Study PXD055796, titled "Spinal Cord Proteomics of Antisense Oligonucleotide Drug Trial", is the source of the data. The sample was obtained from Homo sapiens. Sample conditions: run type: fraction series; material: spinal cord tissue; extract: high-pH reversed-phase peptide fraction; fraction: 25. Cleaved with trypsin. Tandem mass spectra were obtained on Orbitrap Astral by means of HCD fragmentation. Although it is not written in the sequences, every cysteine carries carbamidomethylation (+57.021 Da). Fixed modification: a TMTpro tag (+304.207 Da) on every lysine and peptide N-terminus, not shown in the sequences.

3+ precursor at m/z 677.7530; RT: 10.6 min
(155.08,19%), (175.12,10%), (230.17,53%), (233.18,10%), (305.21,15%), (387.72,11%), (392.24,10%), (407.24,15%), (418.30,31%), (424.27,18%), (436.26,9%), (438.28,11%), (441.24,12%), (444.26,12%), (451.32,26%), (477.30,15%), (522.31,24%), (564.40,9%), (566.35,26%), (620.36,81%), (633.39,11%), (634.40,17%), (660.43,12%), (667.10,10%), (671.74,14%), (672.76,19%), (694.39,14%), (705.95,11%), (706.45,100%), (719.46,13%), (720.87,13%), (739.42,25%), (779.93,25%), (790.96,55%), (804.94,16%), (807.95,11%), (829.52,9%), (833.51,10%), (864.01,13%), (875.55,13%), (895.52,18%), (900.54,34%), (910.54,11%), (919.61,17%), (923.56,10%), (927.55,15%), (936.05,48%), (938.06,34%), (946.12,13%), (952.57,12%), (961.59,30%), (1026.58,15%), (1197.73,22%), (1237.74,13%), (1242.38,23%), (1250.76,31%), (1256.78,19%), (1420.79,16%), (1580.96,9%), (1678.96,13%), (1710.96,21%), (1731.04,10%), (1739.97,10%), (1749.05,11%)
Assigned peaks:
m/z 451.32: y1
m/z 566.35: y2
m/z 875.55: y5
m/z 438.28: y5++
m/z 706.45: y10++
m/z 392.24: b1
m/z 620.36: b3
m/z 522.31: b7++
m/z 790.96: b12++
m/z 1026.58: b7-NH3
m/z 671.74: precursor-H2O+++
m/z 424.27: internal GPIR
m/z 305.21: whole tag
First choice: SIDGPIRLPIVDK (confidence 99%)
Cleavages seen: 6 of 12
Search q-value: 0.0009
Source protein: Eukaryotic peptide chain release factor GTP-binding subunit ERF3B (GSPT2, Q8IYD1)
Order taken from the database: I2-D3, G4-R7, P9-V11